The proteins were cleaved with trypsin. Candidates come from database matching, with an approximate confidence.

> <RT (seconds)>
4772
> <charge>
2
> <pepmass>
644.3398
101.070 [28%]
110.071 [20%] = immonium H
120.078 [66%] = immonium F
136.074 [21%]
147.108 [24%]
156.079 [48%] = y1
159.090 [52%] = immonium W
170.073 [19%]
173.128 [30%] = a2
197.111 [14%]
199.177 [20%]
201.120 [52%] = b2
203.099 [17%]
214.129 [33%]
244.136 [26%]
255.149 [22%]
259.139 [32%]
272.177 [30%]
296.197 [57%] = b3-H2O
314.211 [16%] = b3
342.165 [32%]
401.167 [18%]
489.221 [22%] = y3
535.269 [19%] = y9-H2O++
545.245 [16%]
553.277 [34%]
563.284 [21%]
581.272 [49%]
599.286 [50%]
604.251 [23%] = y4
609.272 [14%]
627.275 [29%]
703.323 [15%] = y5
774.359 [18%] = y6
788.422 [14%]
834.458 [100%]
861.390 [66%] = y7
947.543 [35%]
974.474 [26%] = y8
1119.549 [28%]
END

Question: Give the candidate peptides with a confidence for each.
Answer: ISLLSAVDFWH (high, 99%)

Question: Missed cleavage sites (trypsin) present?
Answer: No.